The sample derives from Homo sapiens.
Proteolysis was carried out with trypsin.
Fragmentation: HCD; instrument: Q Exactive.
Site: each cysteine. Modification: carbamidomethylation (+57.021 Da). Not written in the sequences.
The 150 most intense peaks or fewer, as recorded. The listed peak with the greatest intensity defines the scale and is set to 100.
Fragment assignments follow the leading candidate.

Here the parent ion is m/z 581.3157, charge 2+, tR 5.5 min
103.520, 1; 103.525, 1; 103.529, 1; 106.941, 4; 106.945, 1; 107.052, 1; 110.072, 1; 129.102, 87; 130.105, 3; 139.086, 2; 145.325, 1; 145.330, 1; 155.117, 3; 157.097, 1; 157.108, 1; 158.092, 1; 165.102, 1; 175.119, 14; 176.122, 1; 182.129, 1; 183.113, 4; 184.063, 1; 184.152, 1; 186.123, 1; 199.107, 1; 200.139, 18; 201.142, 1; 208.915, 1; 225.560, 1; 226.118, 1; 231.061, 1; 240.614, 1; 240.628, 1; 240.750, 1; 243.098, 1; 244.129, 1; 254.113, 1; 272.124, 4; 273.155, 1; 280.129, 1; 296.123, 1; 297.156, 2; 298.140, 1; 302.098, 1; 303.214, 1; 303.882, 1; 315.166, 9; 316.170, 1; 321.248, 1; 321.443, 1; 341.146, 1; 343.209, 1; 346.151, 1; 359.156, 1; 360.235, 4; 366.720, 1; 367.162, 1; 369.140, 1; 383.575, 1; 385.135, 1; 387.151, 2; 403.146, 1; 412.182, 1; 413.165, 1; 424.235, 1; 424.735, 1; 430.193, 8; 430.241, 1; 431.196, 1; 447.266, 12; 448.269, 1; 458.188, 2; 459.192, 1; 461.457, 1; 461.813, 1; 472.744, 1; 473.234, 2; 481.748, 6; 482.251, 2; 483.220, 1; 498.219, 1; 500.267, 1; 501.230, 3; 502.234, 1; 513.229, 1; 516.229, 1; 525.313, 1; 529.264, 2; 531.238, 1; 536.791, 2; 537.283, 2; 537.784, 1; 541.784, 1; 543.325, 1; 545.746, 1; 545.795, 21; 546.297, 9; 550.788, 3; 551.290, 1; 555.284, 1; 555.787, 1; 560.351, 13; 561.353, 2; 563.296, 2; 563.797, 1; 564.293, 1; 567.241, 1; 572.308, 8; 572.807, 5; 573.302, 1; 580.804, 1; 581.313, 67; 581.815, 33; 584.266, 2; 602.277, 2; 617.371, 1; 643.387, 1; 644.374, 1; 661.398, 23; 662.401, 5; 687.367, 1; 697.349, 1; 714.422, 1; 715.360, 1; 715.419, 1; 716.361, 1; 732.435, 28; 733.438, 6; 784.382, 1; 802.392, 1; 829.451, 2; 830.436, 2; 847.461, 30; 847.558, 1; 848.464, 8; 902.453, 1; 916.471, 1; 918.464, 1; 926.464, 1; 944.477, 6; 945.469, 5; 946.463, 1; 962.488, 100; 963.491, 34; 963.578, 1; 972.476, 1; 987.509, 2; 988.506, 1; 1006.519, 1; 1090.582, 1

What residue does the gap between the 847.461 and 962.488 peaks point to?
The difference is 115.027, which corresponds to aspartate (D), residue mass 115.027.

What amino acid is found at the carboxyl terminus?
Arginine, R.

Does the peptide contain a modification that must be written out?
No, none to report.

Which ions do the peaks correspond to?
962.488  y9
581.313  p++
963.491  y9 isotope
581.815  p++ isotope
847.461  y8
732.435  y7
661.398  y6
545.795  y10++
200.139  b2
175.119  y1
560.351  y5
447.266  y4
315.166  b3
546.297  y10++ isotope
848.464  y8 isotope
572.308  p-H2O++
430.193  b4
733.438  y7 isotope
944.477  y9-H2O
481.748  y9++
662.401  y6 isotope
572.807  p-H2O++ isotope
945.469  y9-NH3
360.235  y3
183.113  b2-NH3
501.230  b5
537.283  y10-NH3++
987.509  b10
536.791  y10-H2O++
297.156  b3-H2O
829.451  y8-H2O
561.353  y5 isotope
473.234  y9-NH3++
830.436  y8-NH3
602.277  b6
482.251  y9++ isotope
584.266  b6-H2O
448.269  y4 isotope
424.235  y8++
412.182  b4-H2O
244.129  internal-KD
537.784  y10-NH3++ isotope
802.392  b8
715.360  b7
697.349  b7-H2O
403.146  internal-DDAT
359.156  internal-KDD
714.422  y7-H2O
302.098  internal-DDA
430.241  y4-NH3
303.214  y2
431.196  b4 isotope
201.142  b2 isotope
643.387  y6-H2O
231.061  internal-DD
687.367  a7
472.744  y9-H2O++
483.220  b5-H2O
644.374  y6-NH3
543.325  y5-NH3
784.382  b8-H2O
715.419  y7-H2O isotope
1090.582  y10
366.720  y7++
343.209  y3-NH3
424.735  y8++ isotope
502.234  b5 isotope
316.170  b3 isotope
988.506  b10 isotope
298.140  b3-NH3
186.123  internal-GK
158.092  y1-NH3
176.122  y1 isotope
716.361  b7 isotope
273.155  internal-SGK
182.129  b2-H2O
413.165  b4-NH3
157.108  y1-H2O

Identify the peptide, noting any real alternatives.
AKDDATLSGKR - near certain, 99%

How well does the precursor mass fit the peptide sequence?
Calculation gives m/z 581.3148, hence an error of +1.6 ppm.

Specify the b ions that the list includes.
b2, b3, b4, b5, b6, b7, b8 and b10.

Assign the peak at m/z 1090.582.
Ion y10 is the peak at m/z 1090.582: the last 10 residues (KDDATLSGKR), charge 1+.

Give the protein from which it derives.
28 kDa heat- and acid-stable phosphoprotein (PDAP1, Q13442), residues 163 to 173.